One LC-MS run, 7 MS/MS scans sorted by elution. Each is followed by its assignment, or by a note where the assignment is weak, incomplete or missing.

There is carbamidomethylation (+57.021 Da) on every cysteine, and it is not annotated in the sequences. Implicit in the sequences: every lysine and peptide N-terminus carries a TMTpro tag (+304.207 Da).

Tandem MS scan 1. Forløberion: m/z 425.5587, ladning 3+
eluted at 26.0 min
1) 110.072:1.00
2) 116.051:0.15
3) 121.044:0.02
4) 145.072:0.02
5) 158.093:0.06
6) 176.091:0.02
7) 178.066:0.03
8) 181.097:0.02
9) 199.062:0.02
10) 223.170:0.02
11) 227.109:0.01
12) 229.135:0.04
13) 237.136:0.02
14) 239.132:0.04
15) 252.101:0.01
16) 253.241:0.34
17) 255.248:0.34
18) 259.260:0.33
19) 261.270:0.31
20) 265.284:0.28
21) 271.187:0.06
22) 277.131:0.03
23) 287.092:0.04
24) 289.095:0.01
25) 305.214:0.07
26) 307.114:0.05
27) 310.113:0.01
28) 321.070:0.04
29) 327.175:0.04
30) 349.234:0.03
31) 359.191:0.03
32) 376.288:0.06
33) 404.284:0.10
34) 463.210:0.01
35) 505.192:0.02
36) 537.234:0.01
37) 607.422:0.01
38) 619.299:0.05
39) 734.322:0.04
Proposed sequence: VHDGVCQR - secure, 99%
Mass error: +1.6 ppm
Peak assignments:
1) 110.072:1.00 = Imm-H
2) 116.051:0.15 = ?
3) 121.044:0.02 = ?
4) 145.072:0.02 = ?
5) 158.093:0.06 = y1-NH3
6) 176.091:0.02 = ?
7) 178.066:0.03 = ?
8) 181.097:0.02 = ?
9) 199.062:0.02 = ?
10) 223.170:0.02 = ?
11) 227.109:0.01 = ?
12) 229.135:0.04 = ?
13) 237.136:0.02 = ?
14) 239.132:0.04 = ?
15) 252.101:0.01 = ?
16) 253.241:0.34 = ?
17) 255.248:0.34 = ?
18) 259.260:0.33 = ?
19) 261.270:0.31 = ?
20) 265.284:0.28 = ?
21) 271.187:0.06 = ?
22) 277.131:0.03 = ?
23) 287.092:0.04 = ?
24) 289.095:0.01 = ?
25) 305.214:0.07 = cleaved tag
26) 307.114:0.05 = ?
27) 310.113:0.01 = internal-HDG
28) 321.070:0.04 = ?
29) 327.175:0.04 = ?
30) 349.234:0.03 = ?
31) 359.191:0.03 = ?
32) 376.288:0.06 = a1
33) 404.284:0.10 = b1
34) 463.210:0.01 = y3
35) 505.192:0.02 = ?
36) 537.234:0.01 = ?
37) 607.422:0.01 = ?
38) 619.299:0.05 = y5
39) 734.322:0.04 = y6

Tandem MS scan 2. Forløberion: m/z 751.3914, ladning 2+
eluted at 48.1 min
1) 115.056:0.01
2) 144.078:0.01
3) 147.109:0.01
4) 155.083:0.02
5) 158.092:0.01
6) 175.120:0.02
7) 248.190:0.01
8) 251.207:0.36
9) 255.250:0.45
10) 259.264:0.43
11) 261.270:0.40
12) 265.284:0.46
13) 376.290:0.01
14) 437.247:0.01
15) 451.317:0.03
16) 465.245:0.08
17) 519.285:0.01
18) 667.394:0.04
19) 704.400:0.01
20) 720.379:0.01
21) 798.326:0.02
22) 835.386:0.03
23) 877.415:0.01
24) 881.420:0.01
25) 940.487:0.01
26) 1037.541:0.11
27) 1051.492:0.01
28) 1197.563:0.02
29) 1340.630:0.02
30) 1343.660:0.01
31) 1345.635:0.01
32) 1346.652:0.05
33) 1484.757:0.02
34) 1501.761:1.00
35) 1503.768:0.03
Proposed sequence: CPGTDSEK - probable, 90%
Mass error: -3.8 ppm
Peak assignments:
1) 115.056:0.01 = ?
2) 144.078:0.01 = ?
3) 147.109:0.01 = ?
4) 155.083:0.02 = ?
5) 158.092:0.01 = ?
6) 175.120:0.02 = ?
7) 248.190:0.01 = ?
8) 251.207:0.36 = ?
9) 255.250:0.45 = ?
10) 259.264:0.43 = ?
11) 261.270:0.40 = ?
12) 265.284:0.46 = ?
13) 376.290:0.01 = ?
14) 437.247:0.01 = a1
15) 451.317:0.03 = y1
16) 465.245:0.08 = b1
17) 519.285:0.01 = y7 2+
18) 667.394:0.04 = y3
19) 704.400:0.01 = ?
20) 720.379:0.01 = b4
21) 798.326:0.02 = ?
22) 835.386:0.03 = b5
23) 877.415:0.01 = ?
24) 881.420:0.01 = ?
25) 940.487:0.01 = y6
26) 1037.541:0.11 = y7
27) 1051.492:0.01 = ?
28) 1197.563:0.02 = ?
29) 1340.630:0.02 = ?
30) 1343.660:0.01 = ?
31) 1345.635:0.01 = ?
32) 1346.652:0.05 = ?
33) 1484.757:0.02 = ?
34) 1501.761:1.00 = ?
35) 1503.768:0.03 = ?

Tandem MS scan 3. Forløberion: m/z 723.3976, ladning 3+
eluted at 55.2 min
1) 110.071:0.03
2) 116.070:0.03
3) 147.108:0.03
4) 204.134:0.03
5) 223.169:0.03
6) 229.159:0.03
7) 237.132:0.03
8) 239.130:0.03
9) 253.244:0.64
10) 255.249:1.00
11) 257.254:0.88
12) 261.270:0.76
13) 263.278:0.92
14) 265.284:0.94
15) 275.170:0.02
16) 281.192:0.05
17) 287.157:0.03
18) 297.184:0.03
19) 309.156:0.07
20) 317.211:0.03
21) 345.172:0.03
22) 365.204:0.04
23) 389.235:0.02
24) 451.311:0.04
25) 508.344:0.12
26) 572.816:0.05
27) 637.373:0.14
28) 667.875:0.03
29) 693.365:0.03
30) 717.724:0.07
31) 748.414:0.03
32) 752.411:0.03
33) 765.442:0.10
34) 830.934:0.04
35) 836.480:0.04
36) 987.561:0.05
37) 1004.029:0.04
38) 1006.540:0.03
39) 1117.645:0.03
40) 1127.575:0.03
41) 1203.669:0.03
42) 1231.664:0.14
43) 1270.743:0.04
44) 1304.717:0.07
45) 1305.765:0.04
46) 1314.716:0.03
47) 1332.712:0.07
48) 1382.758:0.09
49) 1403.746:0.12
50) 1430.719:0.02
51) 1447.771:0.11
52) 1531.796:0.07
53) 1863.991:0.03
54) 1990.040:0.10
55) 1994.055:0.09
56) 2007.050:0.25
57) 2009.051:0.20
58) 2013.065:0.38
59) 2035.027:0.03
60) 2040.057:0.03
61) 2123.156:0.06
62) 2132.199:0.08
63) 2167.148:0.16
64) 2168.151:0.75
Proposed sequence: TRAPGVEESTAQEGK - probable, 90%
Mass error: -0.9 ppm
Peak assignments:
1) 110.071:0.03 = ?
2) 116.070:0.03 = ?
3) 147.108:0.03 = ?
4) 204.134:0.03 = ?
5) 223.169:0.03 = ?
6) 229.159:0.03 = ?
7) 237.132:0.03 = ?
8) 239.130:0.03 = ?
9) 253.244:0.64 = ?
10) 255.249:1.00 = ?
11) 257.254:0.88 = ?
12) 261.270:0.76 = ?
13) 263.278:0.92 = ?
14) 265.284:0.94 = ?
15) 275.170:0.02 = ?
16) 281.192:0.05 = ?
17) 287.157:0.03 = ?
18) 297.184:0.03 = ?
19) 309.156:0.07 = ?
20) 317.211:0.03 = ?
21) 345.172:0.03 = ?
22) 365.204:0.04 = ?
23) 389.235:0.02 = ?
24) 451.311:0.04 = y1
25) 508.344:0.12 = y2
26) 572.816:0.05 = b8 2+
27) 637.373:0.14 = y3
28) 667.875:0.03 = ?
29) 693.365:0.03 = b11-H2O 2+
30) 717.724:0.07 = parent-NH3 3+
31) 748.414:0.03 = y4-NH3
32) 752.411:0.03 = ?
33) 765.442:0.10 = y4
34) 830.934:0.04 = b13 2+
35) 836.480:0.04 = y5
36) 987.561:0.05 = ?
37) 1004.029:0.04 = ?
38) 1006.540:0.03 = y7-H2O
39) 1117.645:0.03 = ?
40) 1127.575:0.03 = ?
41) 1203.669:0.03 = a9
42) 1231.664:0.14 = b9
43) 1270.743:0.04 = ?
44) 1304.717:0.07 = a10
45) 1305.765:0.04 = ?
46) 1314.716:0.03 = b10-H2O
47) 1332.712:0.07 = b10
48) 1382.758:0.09 = ?
49) 1403.746:0.12 = b11
50) 1430.719:0.02 = ?
51) 1447.771:0.11 = ?
52) 1531.796:0.07 = b12
53) 1863.991:0.03 = ?
54) 1990.040:0.10 = ?
55) 1994.055:0.09 = ?
56) 2007.050:0.25 = ?
57) 2009.051:0.20 = ?
58) 2013.065:0.38 = ?
59) 2035.027:0.03 = ?
60) 2040.057:0.03 = ?
61) 2123.156:0.06 = ?
62) 2132.199:0.08 = ?
63) 2167.148:0.16 = ?
64) 2168.151:0.75 = ?

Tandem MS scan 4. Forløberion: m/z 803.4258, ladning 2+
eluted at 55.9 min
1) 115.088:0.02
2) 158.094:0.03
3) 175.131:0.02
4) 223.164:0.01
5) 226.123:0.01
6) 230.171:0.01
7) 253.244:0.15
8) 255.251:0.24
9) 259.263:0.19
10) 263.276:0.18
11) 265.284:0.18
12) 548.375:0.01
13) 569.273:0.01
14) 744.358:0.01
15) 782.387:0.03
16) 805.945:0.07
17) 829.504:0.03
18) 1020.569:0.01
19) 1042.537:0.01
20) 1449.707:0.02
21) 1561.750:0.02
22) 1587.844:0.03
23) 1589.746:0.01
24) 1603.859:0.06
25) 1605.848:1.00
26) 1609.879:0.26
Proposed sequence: ASTQGLSAPQEGR - probable, 90%
Mass error: -4.5 ppm
Peak assignments:
1) 115.088:0.02 = ?
2) 158.094:0.03 = y1-NH3
3) 175.131:0.02 = ?
4) 223.164:0.01 = ?
5) 226.123:0.01 = ?
6) 230.171:0.01 = ?
7) 253.244:0.15 = ?
8) 255.251:0.24 = ?
9) 259.263:0.19 = ?
10) 263.276:0.18 = ?
11) 265.284:0.18 = ?
12) 548.375:0.01 = ?
13) 569.273:0.01 = y5-NH3
14) 744.358:0.01 = y7
15) 782.387:0.03 = ?
16) 805.945:0.07 = ?
17) 829.504:0.03 = ?
18) 1020.569:0.01 = b8
19) 1042.537:0.01 = y10
20) 1449.707:0.02 = ?
21) 1561.750:0.02 = ?
22) 1587.844:0.03 = ?
23) 1589.746:0.01 = ?
24) 1603.859:0.06 = ?
25) 1605.848:1.00 = parent
26) 1609.879:0.26 = ?

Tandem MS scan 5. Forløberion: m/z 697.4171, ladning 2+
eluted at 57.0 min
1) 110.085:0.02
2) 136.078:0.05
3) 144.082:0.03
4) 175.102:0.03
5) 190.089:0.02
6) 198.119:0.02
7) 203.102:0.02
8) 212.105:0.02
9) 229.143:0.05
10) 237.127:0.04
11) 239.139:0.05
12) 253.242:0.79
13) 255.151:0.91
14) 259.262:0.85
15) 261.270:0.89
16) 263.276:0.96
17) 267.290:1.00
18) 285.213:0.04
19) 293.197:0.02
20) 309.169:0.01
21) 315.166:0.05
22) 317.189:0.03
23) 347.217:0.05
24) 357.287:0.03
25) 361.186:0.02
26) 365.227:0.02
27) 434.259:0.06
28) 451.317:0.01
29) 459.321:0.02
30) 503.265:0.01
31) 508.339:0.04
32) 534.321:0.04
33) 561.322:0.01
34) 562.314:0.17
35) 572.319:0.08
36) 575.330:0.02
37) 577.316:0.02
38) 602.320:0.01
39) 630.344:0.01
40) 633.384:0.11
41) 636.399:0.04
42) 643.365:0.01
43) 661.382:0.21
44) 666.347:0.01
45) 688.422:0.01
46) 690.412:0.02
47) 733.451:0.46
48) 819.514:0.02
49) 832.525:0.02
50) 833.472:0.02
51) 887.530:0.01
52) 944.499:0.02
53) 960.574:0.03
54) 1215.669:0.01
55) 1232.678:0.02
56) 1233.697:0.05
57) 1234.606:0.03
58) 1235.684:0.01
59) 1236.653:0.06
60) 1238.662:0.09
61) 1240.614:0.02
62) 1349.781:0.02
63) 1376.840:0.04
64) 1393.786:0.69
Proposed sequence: EQVPQGK - probable, 90%
Mass error: -1.8 ppm
Peak assignments:
1) 110.085:0.02 = ?
2) 136.078:0.05 = ?
3) 144.082:0.03 = ?
4) 175.102:0.03 = ?
5) 190.089:0.02 = ?
6) 198.119:0.02 = ?
7) 203.102:0.02 = ?
8) 212.105:0.02 = ?
9) 229.143:0.05 = ?
10) 237.127:0.04 = ?
11) 239.139:0.05 = ?
12) 253.242:0.79 = ?
13) 255.151:0.91 = ?
14) 259.262:0.85 = ?
15) 261.270:0.89 = ?
16) 263.276:0.96 = ?
17) 267.290:1.00 = ?
18) 285.213:0.04 = ?
19) 293.197:0.02 = ?
20) 309.169:0.01 = ?
21) 315.166:0.05 = ?
22) 317.189:0.03 = ?
23) 347.217:0.05 = ?
24) 357.287:0.03 = ?
25) 361.186:0.02 = ?
26) 365.227:0.02 = ?
27) 434.259:0.06 = b1
28) 451.317:0.01 = y1
29) 459.321:0.02 = ?
30) 503.265:0.01 = ?
31) 508.339:0.04 = y2
32) 534.321:0.04 = a2
33) 561.322:0.01 = ?
34) 562.314:0.17 = b2
35) 572.319:0.08 = ?
36) 575.330:0.02 = ?
37) 577.316:0.02 = ?
38) 602.320:0.01 = ?
39) 630.344:0.01 = ?
40) 633.384:0.11 = a3
41) 636.399:0.04 = y3
42) 643.365:0.01 = b3-H2O
43) 661.382:0.21 = b3
44) 666.347:0.01 = ?
45) 688.422:0.01 = ?
46) 690.412:0.02 = ?
47) 733.451:0.46 = y4
48) 819.514:0.02 = ?
49) 832.525:0.02 = y5
50) 833.472:0.02 = ?
51) 887.530:0.01 = ?
52) 944.499:0.02 = ?
53) 960.574:0.03 = y6
54) 1215.669:0.01 = ?
55) 1232.678:0.02 = ?
56) 1233.697:0.05 = ?
57) 1234.606:0.03 = ?
58) 1235.684:0.01 = ?
59) 1236.653:0.06 = ?
60) 1238.662:0.09 = ?
61) 1240.614:0.02 = ?
62) 1349.781:0.02 = ?
63) 1376.840:0.04 = ?
64) 1393.786:0.69 = ?

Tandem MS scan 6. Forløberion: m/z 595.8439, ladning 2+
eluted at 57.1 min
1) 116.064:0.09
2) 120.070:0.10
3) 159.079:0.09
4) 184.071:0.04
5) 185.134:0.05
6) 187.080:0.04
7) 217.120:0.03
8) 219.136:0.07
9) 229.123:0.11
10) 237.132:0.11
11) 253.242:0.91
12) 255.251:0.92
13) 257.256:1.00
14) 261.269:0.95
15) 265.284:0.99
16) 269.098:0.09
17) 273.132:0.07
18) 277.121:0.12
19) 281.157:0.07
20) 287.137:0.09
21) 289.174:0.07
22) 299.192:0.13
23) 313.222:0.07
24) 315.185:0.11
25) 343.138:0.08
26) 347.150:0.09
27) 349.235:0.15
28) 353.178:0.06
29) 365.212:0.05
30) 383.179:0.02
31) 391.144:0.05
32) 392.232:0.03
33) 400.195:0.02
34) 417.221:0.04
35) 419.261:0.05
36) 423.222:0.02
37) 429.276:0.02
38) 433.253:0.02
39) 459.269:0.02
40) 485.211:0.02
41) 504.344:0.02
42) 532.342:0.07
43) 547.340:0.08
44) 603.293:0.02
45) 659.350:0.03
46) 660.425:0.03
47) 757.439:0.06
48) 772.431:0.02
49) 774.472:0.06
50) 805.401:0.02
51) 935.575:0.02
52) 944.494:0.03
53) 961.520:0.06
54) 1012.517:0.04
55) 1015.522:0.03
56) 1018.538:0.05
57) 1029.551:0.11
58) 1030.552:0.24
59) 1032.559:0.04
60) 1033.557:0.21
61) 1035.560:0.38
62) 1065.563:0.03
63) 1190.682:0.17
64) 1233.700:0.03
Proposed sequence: NLIEQNR - favoured, 80%; or other - outside chance, 20%
Peak assignments:
1) 116.064:0.09 = ?
2) 120.070:0.10 = ?
3) 159.079:0.09 = ?
4) 184.071:0.04 = ?
5) 185.134:0.05 = ?
6) 187.080:0.04 = ?
7) 217.120:0.03 = ?
8) 219.136:0.07 = ?
9) 229.123:0.11 = ?
10) 237.132:0.11 = ?
11) 253.242:0.91 = ?
12) 255.251:0.92 = ?
13) 257.256:1.00 = ?
14) 261.269:0.95 = ?
15) 265.284:0.99 = ?
16) 269.098:0.09 = ?
17) 273.132:0.07 = ?
18) 277.121:0.12 = ?
19) 281.157:0.07 = ?
20) 287.137:0.09 = ?
21) 289.174:0.07 = ?
22) 299.192:0.13 = ?
23) 313.222:0.07 = ?
24) 315.185:0.11 = ?
25) 343.138:0.08 = ?
26) 347.150:0.09 = ?
27) 349.235:0.15 = ?
28) 353.178:0.06 = ?
29) 365.212:0.05 = ?
30) 383.179:0.02 = ?
31) 391.144:0.05 = ?
32) 392.232:0.03 = ?
33) 400.195:0.02 = y3-NH3
34) 417.221:0.04 = y3
35) 419.261:0.05 = b1
36) 423.222:0.02 = ?
37) 429.276:0.02 = ?
38) 433.253:0.02 = ?
39) 459.269:0.02 = ?
40) 485.211:0.02 = ?
41) 504.344:0.02 = a2
42) 532.342:0.07 = b2
43) 547.340:0.08 = ?
44) 603.293:0.02 = ?
45) 659.350:0.03 = y5
46) 660.425:0.03 = ?
47) 757.439:0.06 = b4-NH3
48) 772.431:0.02 = y6
49) 774.472:0.06 = b4
50) 805.401:0.02 = ?
51) 935.575:0.02 = ?
52) 944.494:0.03 = ?
53) 961.520:0.06 = ?
54) 1012.517:0.04 = ?
55) 1015.522:0.03 = ?
56) 1018.538:0.05 = ?
57) 1029.551:0.11 = ?
58) 1030.552:0.24 = ?
59) 1032.559:0.04 = ?
60) 1033.557:0.21 = ?
61) 1035.560:0.38 = ?
62) 1065.563:0.03 = ?
63) 1190.682:0.17 = parent
64) 1233.700:0.03 = ?

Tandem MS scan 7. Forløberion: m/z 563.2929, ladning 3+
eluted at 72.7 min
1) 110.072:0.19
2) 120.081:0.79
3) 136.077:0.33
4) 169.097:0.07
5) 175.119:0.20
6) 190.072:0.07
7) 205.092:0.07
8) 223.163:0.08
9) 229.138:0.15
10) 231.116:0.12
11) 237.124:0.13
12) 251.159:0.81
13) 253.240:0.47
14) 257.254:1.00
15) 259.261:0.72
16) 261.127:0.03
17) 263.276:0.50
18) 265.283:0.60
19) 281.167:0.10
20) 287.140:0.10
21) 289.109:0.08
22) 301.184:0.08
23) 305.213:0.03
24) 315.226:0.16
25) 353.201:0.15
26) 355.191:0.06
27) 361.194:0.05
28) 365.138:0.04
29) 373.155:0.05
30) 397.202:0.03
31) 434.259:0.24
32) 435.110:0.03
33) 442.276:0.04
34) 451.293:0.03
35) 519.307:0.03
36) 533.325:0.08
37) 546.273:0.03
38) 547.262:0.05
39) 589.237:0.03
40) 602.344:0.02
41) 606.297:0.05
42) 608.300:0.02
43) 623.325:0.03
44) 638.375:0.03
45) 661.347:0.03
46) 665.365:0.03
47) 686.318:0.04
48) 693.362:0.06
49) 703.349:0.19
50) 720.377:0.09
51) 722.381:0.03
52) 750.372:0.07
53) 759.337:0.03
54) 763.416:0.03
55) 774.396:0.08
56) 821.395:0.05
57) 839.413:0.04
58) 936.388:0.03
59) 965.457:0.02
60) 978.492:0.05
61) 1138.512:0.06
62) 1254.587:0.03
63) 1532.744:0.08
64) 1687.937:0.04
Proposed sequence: EVCGFAPYERR - secure, 99%
Mass error: +5.7 ppm
Peak assignments:
1) 110.072:0.19 = ?
2) 120.081:0.79 = Imm-F
3) 136.077:0.33 = Imm-Y
4) 169.097:0.07 = ?
5) 175.119:0.20 = y1
6) 190.072:0.07 = ?
7) 205.092:0.07 = ?
8) 223.163:0.08 = ?
9) 229.138:0.15 = ?
10) 231.116:0.12 = ?
11) 237.124:0.13 = ?
12) 251.159:0.81 = ?
13) 253.240:0.47 = ?
14) 257.254:1.00 = ?
15) 259.261:0.72 = ?
16) 261.127:0.03 = ?
17) 263.276:0.50 = ?
18) 265.283:0.60 = ?
19) 281.167:0.10 = ?
20) 287.140:0.10 = ?
21) 289.109:0.08 = ?
22) 301.184:0.08 = ?
23) 305.213:0.03 = cleaved tag
24) 315.226:0.16 = ?
25) 353.201:0.15 = ?
26) 355.191:0.06 = ?
27) 361.194:0.05 = ?
28) 365.138:0.04 = ?
29) 373.155:0.05 = ?
30) 397.202:0.03 = ?
31) 434.259:0.24 = b1
32) 435.110:0.03 = ?
33) 442.276:0.04 = ?
34) 451.293:0.03 = ?
35) 519.307:0.03 = ?
36) 533.325:0.08 = b2
37) 546.273:0.03 = ?
38) 547.262:0.05 = ?
39) 589.237:0.03 = ?
40) 602.344:0.02 = ?
41) 606.297:0.05 = y4-NH3
42) 608.300:0.02 = ?
43) 623.325:0.03 = y4
44) 638.375:0.03 = ?
45) 661.347:0.03 = ?
46) 665.365:0.03 = a3
47) 686.318:0.04 = ?
48) 693.362:0.06 = b3
49) 703.349:0.19 = y5-NH3
50) 720.377:0.09 = y5
51) 722.381:0.03 = a4
52) 750.372:0.07 = b4
53) 759.337:0.03 = ?
54) 763.416:0.03 = ?
55) 774.396:0.08 = y6-NH3
56) 821.395:0.05 = ?
57) 839.413:0.04 = ?
58) 936.388:0.03 = ?
59) 965.457:0.02 = ?
60) 978.492:0.05 = y8-NH3
61) 1138.512:0.06 = y9-NH3
62) 1254.587:0.03 = y10
63) 1532.744:0.08 = ?
64) 1687.937:0.04 = ?

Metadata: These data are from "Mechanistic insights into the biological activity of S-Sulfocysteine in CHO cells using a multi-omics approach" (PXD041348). Derived from Cricetulus griseus. Sample conditions: run type: fraction series; strain: CHO-K1 GS; material: cells; extract: tryptic peptides, high pH reversed-phase fraction; fraction: fraction 2. The proteins had been digested by trypsin. Data acquired on timsTOF Pro.